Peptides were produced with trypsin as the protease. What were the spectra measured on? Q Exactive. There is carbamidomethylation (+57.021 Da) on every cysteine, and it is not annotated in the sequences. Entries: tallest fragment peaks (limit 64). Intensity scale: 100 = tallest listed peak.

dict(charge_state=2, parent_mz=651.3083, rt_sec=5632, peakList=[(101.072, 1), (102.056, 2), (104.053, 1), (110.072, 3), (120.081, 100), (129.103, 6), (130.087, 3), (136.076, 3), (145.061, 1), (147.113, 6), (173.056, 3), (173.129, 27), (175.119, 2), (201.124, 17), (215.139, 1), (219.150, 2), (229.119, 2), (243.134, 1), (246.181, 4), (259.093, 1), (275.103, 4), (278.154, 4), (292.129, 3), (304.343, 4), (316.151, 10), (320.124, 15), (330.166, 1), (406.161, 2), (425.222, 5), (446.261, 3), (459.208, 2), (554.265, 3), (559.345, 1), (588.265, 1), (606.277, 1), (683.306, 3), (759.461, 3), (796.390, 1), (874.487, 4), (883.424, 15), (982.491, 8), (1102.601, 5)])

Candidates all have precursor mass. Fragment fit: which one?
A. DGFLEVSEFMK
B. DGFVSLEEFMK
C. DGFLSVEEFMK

The answer is DGFVSLEEFMK, option B. Matched b and y ions by option: 7 for A, 10 for B and 8 for C.

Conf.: 0.99
Fragment ions:
E immonium	102.056
M immonium	104.053
F immonium	120.081
y1-H2O	129.103
y1-NH3	130.087
a2	145.061
y1	147.113
b2	173.056
int LE-CO	215.139
int LE	243.134
int EE	259.093
y2	278.154
a3	292.129
b3	320.124
int SLE	330.166
int EEF	406.161
y3	425.222
int SLEE	459.208
y4	554.265
y5	683.306
y6	796.390
y7	883.424
y8	982.491
Probably co-isolated: SLDLDSIIAEVK (2+), giving b2 201.124, y2 246.181, b3 316.151, y4 446.261, y5 559.345, y7 759.461, y8 874.487, y10 1102.601